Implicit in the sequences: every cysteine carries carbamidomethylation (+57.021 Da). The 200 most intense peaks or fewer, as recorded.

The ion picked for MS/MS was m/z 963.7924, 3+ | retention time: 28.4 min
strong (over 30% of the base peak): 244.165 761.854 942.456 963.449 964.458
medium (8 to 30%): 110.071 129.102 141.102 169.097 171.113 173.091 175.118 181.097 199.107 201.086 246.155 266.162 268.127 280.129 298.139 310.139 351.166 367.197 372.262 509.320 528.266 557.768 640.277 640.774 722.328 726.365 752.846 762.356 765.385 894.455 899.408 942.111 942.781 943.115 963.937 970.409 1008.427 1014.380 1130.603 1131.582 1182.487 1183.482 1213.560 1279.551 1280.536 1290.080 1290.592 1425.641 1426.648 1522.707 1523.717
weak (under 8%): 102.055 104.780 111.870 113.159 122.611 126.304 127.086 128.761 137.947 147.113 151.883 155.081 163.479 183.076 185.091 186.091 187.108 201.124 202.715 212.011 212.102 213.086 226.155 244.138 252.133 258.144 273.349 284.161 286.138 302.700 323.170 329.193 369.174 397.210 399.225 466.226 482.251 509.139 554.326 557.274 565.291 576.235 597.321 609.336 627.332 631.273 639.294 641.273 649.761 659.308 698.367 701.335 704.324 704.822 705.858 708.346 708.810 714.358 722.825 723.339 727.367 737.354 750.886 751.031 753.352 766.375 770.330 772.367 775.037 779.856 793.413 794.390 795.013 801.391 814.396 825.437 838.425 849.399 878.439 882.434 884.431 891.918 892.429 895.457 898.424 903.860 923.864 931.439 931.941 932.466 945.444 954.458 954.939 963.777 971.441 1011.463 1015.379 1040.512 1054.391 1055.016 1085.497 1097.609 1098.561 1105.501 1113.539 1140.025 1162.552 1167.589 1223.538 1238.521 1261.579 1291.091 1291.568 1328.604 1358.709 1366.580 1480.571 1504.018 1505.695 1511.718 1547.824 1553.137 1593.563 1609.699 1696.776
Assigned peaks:
102.06: a1
110.07: imm. H
129.10: y1-H2O
147.11: y1
173.09: a2
183.08: b2-H2O
201.09: b2
226.16: y2-H2O
244.17: y2
268.13: internal PTS-H2O
280.13: b3-H2O
286.14: internal PTS
298.14: b3
310.14: internal PPD
351.17: b4-H2O
367.20: internal PAPT
369.17: b4
372.26: y3
397.21: internal PTPT
399.23: internal PTSL
466.23: b5
509.32: y4
528.27: internal PTSLE
597.32: internal PTPTSL
627.33: internal PTSLEV
641.27: internal PPDTTE
704.32: y12-H2O++
704.82: y12-H2O++ M+1
752.85: y13-H2O++
753.35: y13-H2O++ M+1
761.85: y13++
762.36: y13++ M+1
765.39: b8
882.43: y7
898.42: y16++
1011.46: y8
1113.54: y20++
1213.56: y10
1328.60: y11
1425.64: y12
1426.65: y12 M+1
1505.70: y13-NH3
1522.71: y13
1523.72: y13 M+1
1696.78: y15
First choice: EAPAPTPTSLEVSSPPDTTEEEDHKPK [firm]
Molecular formula: C123H193N31O49; Precursor error: -0.3 ppm; Matched intensity: 30%; Cleavages seen: 18 of 26; Residues the ladder does not order: E1-A2, T6-P7, S9-E11, E21-D23

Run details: Sample conditions: run type: standard. Fragmentation was carried out by HCD. Material: synthetic peptides.